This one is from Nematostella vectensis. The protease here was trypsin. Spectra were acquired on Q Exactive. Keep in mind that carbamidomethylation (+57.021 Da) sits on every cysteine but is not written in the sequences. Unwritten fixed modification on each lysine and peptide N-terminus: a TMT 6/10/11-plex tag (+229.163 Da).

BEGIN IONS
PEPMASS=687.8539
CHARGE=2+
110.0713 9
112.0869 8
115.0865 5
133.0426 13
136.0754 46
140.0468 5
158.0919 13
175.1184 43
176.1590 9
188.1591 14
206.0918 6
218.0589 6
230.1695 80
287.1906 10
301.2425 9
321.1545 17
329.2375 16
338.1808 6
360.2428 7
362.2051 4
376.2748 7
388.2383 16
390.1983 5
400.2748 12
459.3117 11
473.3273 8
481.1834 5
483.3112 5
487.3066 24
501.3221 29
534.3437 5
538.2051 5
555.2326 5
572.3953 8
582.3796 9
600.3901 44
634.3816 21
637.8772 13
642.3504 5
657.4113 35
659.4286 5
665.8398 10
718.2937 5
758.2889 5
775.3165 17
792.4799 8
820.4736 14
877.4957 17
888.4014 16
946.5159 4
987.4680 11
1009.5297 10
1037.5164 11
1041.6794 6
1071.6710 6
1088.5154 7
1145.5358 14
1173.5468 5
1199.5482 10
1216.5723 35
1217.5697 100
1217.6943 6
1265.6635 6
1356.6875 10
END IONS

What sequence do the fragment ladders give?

Precursor record: m/z 687.8539 | charge 2+ | neutral mass 1373.693 Da.

In the y series, reading runs from the C-terminus and begins at water plus a proton (19.018):
y1 175.1184: +156.1006 = R
y2 338.1808: +163.0624 = Y
y4 555.2326: +217.0518 = a gap that fits C(+57.02) + G (order open)
y5 718.2937: +163.0611 = Y
y6 775.3165: +57.0228 = G
y7 888.4014: +113.0849 = L/I
y8 987.4680: +99.0666 = V
y9 1088.5154: +101.0474 = T
From the last y ion to the intact peptide (MH+): 286.19 = G with the terminal +229.16

b ladder (N-terminus first), start = proton (1.007):
b1 287.1906: +286.1833 = G with the terminal +229.16
b2 388.2383: +101.0477 = T
b3 487.3066: +99.0683 = V
b4 600.3901: +113.0835 = L/I
b5 657.4113: +57.0212 = G
b6 820.4736: +163.0623 = Y
b7 877.4957: +57.0221 = G
b8 1037.5164: +160.0207 = C(+57.02)
Mass difference, last b ion to MH+ minus H2O: 319.17 = a gap that fits R + Y (order open)

The peptide assignment is GTVLGYGCYR, for which the calculated mass is 1373.696 Da. The steps do not tell L from I, so the letters chosen there are not shown by the ladders.

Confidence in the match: secure
Peak annotations:
R-NH3 immonium	112.0869
C(cam) immonium	133.0426
Y immonium	136.0754
y1-NH3	158.0919
y1	175.1184
internal GC	218.0589
cleaved tag	230.1695
b1	287.1906
y2-NH3	321.1545
y2	338.1808
a2	360.2428
b2	388.2383
a3	459.3117
y3-NH3	481.1834
b3	487.3066
y4-NH3	538.2051
y4	555.2326
a4	572.3953
b4-H2O	582.3796
b4	600.3901
b5	657.4113
y5	718.2937
y6-NH3	758.2889
y6	775.3165
a6	792.4799
b6	820.4736
b7	877.4957
y7	888.4014
y8	987.4680
a8	1009.5297
b8	1037.5164
y9	1088.5154